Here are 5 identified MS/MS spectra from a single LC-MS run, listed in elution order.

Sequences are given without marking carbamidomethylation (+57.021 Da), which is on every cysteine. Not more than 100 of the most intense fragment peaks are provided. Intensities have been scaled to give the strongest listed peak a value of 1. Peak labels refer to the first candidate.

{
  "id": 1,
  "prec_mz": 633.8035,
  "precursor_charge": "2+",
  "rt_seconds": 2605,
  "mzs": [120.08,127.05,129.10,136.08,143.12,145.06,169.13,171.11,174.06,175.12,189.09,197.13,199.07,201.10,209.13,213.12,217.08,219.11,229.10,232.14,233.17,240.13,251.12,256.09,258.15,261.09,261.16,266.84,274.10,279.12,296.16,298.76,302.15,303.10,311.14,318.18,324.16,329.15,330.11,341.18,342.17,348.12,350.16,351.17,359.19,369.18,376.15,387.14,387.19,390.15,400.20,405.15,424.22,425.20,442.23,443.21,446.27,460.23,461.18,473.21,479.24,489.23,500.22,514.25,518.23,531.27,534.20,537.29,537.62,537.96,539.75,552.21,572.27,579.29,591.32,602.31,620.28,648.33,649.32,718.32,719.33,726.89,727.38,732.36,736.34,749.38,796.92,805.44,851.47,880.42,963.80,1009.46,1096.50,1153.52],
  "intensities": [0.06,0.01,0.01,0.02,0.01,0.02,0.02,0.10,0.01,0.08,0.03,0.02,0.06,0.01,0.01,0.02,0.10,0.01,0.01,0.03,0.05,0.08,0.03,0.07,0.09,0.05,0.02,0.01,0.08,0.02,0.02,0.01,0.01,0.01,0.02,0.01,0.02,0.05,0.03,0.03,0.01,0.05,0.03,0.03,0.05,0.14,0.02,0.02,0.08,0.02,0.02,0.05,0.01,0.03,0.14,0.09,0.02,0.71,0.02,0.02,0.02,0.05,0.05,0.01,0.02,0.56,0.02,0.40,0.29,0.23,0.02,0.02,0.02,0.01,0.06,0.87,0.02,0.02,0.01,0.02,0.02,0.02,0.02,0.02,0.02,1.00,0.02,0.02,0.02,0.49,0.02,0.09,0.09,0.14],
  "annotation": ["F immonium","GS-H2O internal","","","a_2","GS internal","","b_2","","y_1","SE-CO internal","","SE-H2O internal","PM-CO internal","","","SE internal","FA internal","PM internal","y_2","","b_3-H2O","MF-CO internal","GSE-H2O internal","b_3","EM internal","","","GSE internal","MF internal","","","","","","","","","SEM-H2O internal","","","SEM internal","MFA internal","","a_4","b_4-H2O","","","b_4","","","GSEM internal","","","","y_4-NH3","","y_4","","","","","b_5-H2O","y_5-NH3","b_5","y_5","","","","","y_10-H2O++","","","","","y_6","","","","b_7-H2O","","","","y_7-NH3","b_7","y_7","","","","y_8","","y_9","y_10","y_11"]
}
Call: LGSEMFAAPMGR
Confidence in the match: 99%
Not ruled out: none close
Calculated monoisotopic mass: 1265.5897 Da
Precursor error: +2.2 ppm
Source protein: Sphingosine kinase 1 (SPHK1, Q9NYA1)

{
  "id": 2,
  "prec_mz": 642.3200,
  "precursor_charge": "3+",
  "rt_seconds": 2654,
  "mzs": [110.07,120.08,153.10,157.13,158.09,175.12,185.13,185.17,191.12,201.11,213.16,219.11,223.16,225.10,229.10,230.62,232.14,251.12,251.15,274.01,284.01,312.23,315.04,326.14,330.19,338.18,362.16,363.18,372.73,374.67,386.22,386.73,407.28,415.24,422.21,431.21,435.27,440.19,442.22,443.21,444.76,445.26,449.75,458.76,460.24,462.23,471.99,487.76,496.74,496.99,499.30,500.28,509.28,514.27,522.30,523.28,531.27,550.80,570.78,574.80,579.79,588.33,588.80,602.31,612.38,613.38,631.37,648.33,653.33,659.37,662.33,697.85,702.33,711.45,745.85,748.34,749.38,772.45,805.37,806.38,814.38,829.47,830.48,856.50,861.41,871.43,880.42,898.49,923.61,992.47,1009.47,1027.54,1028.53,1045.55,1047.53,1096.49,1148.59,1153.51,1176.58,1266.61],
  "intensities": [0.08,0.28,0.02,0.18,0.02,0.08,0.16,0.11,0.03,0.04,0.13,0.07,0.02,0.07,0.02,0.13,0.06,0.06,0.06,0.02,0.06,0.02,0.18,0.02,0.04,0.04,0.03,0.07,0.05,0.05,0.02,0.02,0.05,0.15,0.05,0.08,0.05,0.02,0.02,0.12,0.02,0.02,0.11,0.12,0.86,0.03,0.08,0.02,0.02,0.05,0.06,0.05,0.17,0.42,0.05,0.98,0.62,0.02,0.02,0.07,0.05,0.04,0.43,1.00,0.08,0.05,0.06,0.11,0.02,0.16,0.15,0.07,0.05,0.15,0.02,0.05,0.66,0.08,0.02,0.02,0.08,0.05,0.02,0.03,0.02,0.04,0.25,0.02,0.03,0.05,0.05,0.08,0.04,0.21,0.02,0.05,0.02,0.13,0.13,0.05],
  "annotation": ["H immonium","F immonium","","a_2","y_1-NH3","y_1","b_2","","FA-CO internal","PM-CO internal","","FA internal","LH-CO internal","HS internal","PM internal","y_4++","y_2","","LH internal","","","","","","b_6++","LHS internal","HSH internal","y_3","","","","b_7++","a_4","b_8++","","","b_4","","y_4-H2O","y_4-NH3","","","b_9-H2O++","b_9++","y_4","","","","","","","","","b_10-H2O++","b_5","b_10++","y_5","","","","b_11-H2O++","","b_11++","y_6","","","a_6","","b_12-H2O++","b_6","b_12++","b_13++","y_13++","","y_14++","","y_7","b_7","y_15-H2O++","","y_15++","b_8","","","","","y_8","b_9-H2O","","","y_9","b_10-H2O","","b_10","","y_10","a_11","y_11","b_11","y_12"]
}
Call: ALLHSHLGSEMFAAPMGR
Confidence in the match: 90%
Not ruled out: none close
Calculated monoisotopic mass: 1923.9448 Da
Precursor error: -3.4 ppm
Source protein: Sphingosine kinase 1 (SPHK1, Q9NYA1)

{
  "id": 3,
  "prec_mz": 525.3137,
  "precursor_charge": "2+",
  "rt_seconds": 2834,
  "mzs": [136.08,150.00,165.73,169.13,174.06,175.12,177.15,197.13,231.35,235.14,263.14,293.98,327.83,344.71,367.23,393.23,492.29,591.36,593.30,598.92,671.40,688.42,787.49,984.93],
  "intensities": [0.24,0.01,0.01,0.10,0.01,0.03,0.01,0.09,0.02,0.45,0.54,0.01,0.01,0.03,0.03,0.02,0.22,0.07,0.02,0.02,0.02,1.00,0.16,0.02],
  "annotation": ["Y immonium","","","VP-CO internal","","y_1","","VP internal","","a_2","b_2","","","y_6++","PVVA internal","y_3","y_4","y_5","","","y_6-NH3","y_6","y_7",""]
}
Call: VYVPVVAFR
Confidence in the match: 99%
Not ruled out: none close
Calculated monoisotopic mass: 1048.6070 Da
Precursor error: +5.6 ppm
Source protein: Sphingosine kinase 1 (SPHK1, Q9NYA1)

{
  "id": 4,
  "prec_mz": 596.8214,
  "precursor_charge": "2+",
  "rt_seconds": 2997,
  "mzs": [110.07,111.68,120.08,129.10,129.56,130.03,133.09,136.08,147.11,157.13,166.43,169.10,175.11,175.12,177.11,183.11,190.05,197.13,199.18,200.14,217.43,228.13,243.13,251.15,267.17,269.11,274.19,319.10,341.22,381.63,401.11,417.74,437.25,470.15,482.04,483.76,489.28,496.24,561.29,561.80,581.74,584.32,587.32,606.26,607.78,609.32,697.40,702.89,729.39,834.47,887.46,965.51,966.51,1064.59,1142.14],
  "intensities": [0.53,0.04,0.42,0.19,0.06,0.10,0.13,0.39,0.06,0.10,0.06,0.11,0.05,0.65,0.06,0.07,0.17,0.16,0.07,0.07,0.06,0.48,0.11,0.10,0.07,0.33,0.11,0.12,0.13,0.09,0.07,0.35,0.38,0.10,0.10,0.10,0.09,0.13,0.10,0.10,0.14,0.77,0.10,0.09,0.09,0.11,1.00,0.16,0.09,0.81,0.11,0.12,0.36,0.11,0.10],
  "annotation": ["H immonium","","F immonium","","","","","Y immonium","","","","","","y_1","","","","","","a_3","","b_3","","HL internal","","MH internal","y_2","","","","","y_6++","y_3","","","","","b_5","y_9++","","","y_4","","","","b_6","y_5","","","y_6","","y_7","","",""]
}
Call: AGVMHLFYVR
Confidence in the match: 99%
Not ruled out: none close
Calculated monoisotopic mass: 1191.6223 Da
Precursor error: +5.0 ppm
Source protein: Sphingosine kinase 1 (SPHK1, Q9NYA1)

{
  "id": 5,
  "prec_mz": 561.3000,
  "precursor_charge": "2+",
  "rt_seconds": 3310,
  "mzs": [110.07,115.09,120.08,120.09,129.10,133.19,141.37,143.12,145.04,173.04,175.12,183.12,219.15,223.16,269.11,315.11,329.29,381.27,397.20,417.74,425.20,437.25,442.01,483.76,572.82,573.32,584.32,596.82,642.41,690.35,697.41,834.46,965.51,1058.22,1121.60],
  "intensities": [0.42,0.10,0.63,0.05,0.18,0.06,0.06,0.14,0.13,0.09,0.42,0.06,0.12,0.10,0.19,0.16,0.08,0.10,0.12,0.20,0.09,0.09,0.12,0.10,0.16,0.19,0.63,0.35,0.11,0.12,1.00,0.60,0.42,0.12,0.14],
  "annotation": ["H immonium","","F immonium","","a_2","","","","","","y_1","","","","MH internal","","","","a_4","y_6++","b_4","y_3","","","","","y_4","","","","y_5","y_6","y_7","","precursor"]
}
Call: GVMHLFYVR
Confidence in the match: 99%
Not ruled out: none close
Calculated monoisotopic mass: 1120.5852 Da
Precursor error: +0.2 ppm
Source protein: Sphingosine kinase 1 (SPHK1, Q9NYA1)

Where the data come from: This one is from Homo sapiens. Tandem mass spectra were obtained by HCD.